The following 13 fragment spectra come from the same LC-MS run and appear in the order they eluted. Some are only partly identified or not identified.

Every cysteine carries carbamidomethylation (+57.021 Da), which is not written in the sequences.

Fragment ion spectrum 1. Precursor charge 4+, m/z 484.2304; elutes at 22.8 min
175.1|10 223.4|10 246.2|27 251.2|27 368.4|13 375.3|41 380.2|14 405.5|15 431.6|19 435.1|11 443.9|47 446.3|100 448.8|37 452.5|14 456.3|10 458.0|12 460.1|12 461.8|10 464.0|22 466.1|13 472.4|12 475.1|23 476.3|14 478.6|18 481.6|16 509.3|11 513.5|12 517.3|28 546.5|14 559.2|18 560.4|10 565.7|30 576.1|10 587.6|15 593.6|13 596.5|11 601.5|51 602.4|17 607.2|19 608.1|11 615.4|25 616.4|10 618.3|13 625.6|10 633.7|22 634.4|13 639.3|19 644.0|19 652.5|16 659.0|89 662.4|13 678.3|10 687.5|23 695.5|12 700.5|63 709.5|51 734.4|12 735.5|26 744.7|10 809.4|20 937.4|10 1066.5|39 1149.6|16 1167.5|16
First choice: no peptide assigned

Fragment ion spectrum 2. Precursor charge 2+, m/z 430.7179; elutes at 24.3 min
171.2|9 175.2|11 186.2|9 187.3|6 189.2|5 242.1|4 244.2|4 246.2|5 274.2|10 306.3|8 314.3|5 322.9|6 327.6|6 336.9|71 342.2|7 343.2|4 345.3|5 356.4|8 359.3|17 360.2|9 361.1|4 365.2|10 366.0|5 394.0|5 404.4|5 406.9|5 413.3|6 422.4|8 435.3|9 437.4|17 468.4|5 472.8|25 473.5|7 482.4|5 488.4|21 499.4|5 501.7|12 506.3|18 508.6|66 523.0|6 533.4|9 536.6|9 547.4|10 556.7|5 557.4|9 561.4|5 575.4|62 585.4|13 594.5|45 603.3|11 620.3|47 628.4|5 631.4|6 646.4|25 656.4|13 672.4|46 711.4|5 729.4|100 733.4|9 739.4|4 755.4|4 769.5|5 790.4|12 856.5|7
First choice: MGPSEIAR
Probability: 0.99
Bond coverage: 7 of 7
Order not fixed by the main ion series: none
What each peak is: 171.2 (b2-H2O) | 175.2 (y1) | 189.2 (b2) | 246.2 (y2) | 336.9 (y6 2+) | 342.2 (y3-NH3) | 359.3 (y3) | 365.2 (y7 2+) | 488.4 (y4) | 575.4 (y5) | 672.4 (y6) | 711.4 (y7-H2O) | 729.4 (y7)

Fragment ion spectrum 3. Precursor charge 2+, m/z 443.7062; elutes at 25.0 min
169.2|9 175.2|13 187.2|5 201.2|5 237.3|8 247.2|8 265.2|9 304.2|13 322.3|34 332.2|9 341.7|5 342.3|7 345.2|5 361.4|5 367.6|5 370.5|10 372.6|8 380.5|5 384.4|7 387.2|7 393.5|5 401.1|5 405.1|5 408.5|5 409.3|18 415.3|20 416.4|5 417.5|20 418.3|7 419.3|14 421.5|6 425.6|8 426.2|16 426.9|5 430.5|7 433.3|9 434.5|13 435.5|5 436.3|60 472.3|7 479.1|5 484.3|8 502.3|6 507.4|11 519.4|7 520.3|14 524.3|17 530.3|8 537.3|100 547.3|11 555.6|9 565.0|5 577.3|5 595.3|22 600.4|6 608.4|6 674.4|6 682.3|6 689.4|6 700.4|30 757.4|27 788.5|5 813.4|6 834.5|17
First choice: EGYTNFR
Probability: 0.98
Bond coverage: 6 of 6
Order not fixed by the main ion series: none
What each peak is: 169.2 (b2-H2O) | 175.2 (y1) | 187.2 (b2) | 304.2 (y2-H2O) | 322.3 (y2) | 332.2 (b3-H2O) | 419.3 (y3-NH3) | 433.3 (b4-H2O) | 436.3 (y3) | 519.4 (y4-H2O) | 520.3 (y4-NH3) | 537.3 (y4) | 547.3 (b5-H2O) | 682.3 (y5-H2O) | 700.4 (y5) | 757.4 (y6)

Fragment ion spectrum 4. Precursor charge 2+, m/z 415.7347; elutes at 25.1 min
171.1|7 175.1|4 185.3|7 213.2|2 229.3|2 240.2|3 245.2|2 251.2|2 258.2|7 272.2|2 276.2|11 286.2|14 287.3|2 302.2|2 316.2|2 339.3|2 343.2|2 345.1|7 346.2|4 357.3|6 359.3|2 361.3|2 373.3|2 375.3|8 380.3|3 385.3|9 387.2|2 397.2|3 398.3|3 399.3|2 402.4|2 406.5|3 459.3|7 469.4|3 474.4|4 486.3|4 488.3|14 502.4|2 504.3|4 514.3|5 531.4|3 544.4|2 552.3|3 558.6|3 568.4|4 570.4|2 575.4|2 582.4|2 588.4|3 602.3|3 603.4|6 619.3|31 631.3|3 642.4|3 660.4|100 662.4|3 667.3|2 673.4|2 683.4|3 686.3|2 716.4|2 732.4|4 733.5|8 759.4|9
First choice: AVGDLVEK
Probability: 0.95
Bond coverage: 6 of 7
Order not fixed by the main ion series: E7-K8
What each peak is: 171.1 (b2) | 258.2 (y2-H2O) | 276.2 (y2) | 343.2 (b4) | 357.3 (y3-H2O) | 375.3 (y3) | 488.3 (y4) | 603.4 (y5) | 642.4 (y6-H2O) | 660.4 (y6) | 759.4 (y7)

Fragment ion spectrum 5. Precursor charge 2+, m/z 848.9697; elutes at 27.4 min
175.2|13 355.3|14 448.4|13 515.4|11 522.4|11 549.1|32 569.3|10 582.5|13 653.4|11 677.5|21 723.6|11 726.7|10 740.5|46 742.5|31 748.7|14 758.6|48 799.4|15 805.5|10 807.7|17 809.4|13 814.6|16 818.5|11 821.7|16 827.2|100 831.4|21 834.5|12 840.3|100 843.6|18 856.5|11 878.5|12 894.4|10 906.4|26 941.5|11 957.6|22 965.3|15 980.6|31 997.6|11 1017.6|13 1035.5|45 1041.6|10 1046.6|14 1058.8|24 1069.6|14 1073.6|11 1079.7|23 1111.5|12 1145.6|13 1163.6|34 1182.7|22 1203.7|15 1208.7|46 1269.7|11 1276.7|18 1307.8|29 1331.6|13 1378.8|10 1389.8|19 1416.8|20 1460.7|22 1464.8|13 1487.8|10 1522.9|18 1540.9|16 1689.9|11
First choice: TASLVEVTRPQPVSGR
Probability: 0.90
Bond coverage: 6 of 15
Order not fixed by the main ion series: T1-E6, T8-R9, P10-Q11, P12-V13, S14-G15
What each peak is: 175.2 (y1) | 355.3 (b4-H2O) | 515.4 (y5) | 549.1 (y10 2+) | 740.5 (y7) | 840.3 (p-H2O 2+) | 878.5 (y8-H2O) | 957.6 (b9) | 980.6 (y9-NH3) | 997.6 (y9) | 1079.7 (y10-NH3) | 1182.7 (b11) | 1208.7 (y11-NH3) | 1307.8 (y12-NH3) | 1378.8 (b13) | 1522.9 (b15)

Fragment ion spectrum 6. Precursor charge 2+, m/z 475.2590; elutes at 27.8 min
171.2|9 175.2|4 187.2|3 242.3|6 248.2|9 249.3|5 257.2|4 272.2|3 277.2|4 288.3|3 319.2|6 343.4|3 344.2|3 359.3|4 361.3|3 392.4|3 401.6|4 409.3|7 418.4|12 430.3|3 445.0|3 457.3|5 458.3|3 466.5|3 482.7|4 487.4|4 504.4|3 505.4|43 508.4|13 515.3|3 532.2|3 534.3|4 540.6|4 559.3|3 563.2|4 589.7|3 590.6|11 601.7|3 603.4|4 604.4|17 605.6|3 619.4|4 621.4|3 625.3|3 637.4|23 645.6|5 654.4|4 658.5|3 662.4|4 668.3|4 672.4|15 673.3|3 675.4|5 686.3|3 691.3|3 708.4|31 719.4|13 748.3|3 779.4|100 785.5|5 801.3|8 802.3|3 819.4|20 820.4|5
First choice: AVAAEVSFR
Probability: 0.95
Bond coverage: 6 of 8
Order not fixed by the main ion series: A1-V2, S7-F8
What each peak is: 171.2 (b2) | 175.2 (y1) | 242.3 (b3) | 409.3 (y3) | 508.4 (y4) | 619.4 (y5-H2O) | 637.4 (y5) | 708.4 (y6) | 779.4 (y7)

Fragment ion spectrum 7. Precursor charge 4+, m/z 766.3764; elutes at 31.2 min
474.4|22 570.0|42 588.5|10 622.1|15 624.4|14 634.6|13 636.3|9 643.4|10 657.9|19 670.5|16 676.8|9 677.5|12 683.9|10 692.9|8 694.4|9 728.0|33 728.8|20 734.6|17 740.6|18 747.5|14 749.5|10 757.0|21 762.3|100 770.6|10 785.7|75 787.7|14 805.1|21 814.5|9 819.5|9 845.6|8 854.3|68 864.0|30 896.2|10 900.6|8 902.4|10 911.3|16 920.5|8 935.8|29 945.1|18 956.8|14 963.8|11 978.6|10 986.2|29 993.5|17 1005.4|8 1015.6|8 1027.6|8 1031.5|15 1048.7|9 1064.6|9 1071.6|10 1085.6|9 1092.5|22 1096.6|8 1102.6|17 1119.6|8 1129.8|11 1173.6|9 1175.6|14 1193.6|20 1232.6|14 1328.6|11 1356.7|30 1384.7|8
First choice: ETEAREYGGVTYHDVLPLRDTADLGER
Probability: 0.98
Bond coverage: 8 of 26
Order not fixed by the main ion series: E1-G9, V15-L16, P17-D23, L24-R27
What each peak is: 474.4 (y4) | 570.0 (y15 3+ or b15 3+) | 622.1 (y11 2+) | 643.4 (y6-NH3) | 728.0 (y13 2+) | 747.5 (b13 2+) | 762.3 (p-H2O 4+) | 785.7 (y14 2+) | 805.1 (b14 2+) | 854.3 (y15 2+ or b15 2+) | 935.8 (y16 2+) | 986.2 (y17 2+) | 993.5 (b9) | 1015.6 (y9-NH3) | 1092.5 (b10) | 1175.6 (b11-H2O) | 1193.6 (b11) | 1328.6 (a12) | 1356.7 (b12)

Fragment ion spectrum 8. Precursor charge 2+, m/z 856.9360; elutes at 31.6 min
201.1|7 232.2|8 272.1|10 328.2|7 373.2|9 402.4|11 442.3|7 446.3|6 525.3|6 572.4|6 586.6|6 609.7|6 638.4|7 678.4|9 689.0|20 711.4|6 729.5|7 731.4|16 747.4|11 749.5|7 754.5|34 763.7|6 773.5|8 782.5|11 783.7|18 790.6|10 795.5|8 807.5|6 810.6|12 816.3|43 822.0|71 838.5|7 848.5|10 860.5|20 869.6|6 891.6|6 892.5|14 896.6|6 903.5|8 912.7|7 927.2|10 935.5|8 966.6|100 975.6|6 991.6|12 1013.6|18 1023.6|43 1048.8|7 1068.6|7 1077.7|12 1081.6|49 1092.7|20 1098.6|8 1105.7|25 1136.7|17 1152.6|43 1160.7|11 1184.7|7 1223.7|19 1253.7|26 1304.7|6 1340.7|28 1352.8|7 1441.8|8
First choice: AEATSTADPDPAAIAALK
Probability: 0.99
Bond coverage: 11 of 17
Order not fixed by the main ion series: A1-E2, P11-A12, A13-I14, A15-K18
What each peak is: 201.1 (b2) | 272.1 (b3) | 373.2 (b4) | 402.4 (y4) | 442.3 (b5-H2O) | 586.6 (y6) | 729.5 (b8-H2O) | 747.4 (b8) | 754.5 (y8) | 869.6 (y9) | 966.6 (y10) | 1081.6 (y11) | 1152.6 (y12) | 1253.7 (y13) | 1340.7 (y14) | 1441.8 (y15)

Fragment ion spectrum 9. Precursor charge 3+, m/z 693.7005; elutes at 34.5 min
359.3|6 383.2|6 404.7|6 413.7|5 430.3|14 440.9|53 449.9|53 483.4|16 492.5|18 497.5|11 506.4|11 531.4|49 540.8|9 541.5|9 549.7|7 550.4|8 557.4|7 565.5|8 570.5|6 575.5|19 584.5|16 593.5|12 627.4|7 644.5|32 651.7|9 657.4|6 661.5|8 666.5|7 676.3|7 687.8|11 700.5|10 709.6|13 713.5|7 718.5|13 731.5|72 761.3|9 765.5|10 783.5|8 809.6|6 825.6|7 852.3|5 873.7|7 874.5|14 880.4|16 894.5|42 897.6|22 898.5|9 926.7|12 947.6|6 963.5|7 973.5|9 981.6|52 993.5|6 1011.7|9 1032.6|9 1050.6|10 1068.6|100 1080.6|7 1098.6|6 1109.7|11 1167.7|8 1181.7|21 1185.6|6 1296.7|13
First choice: unassigned

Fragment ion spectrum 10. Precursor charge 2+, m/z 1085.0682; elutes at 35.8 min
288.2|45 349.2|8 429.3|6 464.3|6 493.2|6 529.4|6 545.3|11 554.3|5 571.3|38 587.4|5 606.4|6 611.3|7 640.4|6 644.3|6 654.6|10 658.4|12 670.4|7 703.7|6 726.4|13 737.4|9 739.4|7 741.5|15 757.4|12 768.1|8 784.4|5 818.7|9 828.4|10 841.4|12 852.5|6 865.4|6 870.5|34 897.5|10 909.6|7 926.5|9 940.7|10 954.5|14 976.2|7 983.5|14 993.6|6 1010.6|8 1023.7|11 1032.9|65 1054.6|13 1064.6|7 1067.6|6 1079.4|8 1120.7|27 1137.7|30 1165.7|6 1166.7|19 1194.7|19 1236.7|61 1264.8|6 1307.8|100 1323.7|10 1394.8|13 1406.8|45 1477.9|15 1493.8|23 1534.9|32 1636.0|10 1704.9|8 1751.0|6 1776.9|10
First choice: no peptide assigned

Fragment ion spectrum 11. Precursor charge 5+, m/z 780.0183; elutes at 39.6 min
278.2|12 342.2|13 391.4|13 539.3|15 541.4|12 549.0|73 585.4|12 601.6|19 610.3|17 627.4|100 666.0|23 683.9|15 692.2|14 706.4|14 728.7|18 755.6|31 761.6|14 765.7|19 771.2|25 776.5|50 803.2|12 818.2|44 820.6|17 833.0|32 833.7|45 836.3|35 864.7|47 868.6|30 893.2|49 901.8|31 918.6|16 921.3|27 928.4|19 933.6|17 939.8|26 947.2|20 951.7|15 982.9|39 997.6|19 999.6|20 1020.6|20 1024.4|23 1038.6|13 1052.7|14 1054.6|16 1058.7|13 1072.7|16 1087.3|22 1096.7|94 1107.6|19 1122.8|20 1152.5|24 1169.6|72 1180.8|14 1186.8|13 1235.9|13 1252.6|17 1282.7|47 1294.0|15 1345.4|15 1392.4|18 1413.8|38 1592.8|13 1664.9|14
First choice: QSLLDAPIIEKGEYQYFVHPISDGVPMLKPELLR
Probability: 0.90
Bond coverage: 12 of 33
Order not fixed by the main ion series: Q1-L4, D5-I8, K11-Y16, F17-H19, P20-D23, G24-V25, P30-R34
What each peak is: 539.3 (b5-H2O) | 549.0 (y9 2+) | 610.3 (b6-H2O or y5-NH3) | 627.4 (y5) | 755.6 (y6) | 776.5 (p-H2O 5+) | 820.6 (b8-H2O) | 833.0 (y15 2+) | 868.6 (y7) | 933.6 (b9-H2O) | 939.8 (y24 3+) | 982.9 (y25 3+) | 999.6 (y8) | 1020.6 (y26 3+) | 1024.4 (y18 2+) | 1096.7 (y9) | 1107.6 (b19-H2O 2+) | 1152.5 (y30 3+) | 1252.6 (y11) | 1664.9 (y15)

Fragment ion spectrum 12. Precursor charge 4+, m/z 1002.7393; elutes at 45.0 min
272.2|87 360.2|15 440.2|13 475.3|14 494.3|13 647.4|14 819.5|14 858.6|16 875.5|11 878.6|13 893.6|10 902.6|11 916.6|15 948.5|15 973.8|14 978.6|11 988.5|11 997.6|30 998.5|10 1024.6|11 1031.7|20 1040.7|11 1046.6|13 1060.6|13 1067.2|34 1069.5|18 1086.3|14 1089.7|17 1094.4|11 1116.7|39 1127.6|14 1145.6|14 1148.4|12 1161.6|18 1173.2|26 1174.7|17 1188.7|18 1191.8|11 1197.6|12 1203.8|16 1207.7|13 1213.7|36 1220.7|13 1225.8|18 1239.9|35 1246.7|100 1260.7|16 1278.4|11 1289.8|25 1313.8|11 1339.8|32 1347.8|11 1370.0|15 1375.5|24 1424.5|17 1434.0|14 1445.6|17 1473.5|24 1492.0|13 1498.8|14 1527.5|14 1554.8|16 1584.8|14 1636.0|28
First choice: VPDGVTDADQYVADITNADAVREAMEGVGAVIHLAGDPR
Probability: 0.90
Bond coverage: 6 of 38
Order not fixed by the main ion series: V1-Y11, A13-T16, N17-D19, A20-V31, I32-D37, P38-R39
What each peak is: 272.2 (y2) | 878.6 (y8) | 1024.6 (y20 2+) | 1161.6 (b11) | 1174.7 (y23 2+) | 1246.7 (b37 3+) | 1260.7 (b12) | 1424.5 (y28 2+)

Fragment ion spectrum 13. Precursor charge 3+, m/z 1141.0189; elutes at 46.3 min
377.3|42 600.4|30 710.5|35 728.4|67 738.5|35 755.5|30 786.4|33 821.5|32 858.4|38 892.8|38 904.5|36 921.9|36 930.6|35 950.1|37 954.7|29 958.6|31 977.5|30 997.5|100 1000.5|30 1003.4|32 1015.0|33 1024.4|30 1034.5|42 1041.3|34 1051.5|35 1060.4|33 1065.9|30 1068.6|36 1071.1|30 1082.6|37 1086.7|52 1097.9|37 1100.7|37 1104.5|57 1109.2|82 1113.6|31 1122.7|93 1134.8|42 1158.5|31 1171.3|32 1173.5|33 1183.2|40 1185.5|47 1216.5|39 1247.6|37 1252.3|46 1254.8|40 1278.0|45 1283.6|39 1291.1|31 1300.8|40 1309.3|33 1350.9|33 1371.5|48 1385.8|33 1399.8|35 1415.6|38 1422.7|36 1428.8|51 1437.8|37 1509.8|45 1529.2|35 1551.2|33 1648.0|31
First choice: no confident match

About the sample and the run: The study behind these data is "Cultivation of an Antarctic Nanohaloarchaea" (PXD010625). Cell pellet bead-beaten in RIPA buffer; proteins separated on 3-8% Tris-acetate gel, silver-stained, sliced by size range, reduced, alkylated, trypsin-digested in gel; nanoLC-MS/MS on Orbitrap Fusion Lumos. The sample: run type: fraction series; organism: Candidatus Nanohaloarchaeum antarcticus with Halorubrum lacusprofundi (enrichment co-culture); material: cells (whole cell protein extract); extract: SDS-PAGE gel slice, in-gel trypsin digest; fraction: gel slice below 52 kDa. The proteins had been digested by trypsin. Instrument of acquisition: Orbitrap Fusion Lumos. Fragments were measured at unit resolution, so match them within 0.5 m/z.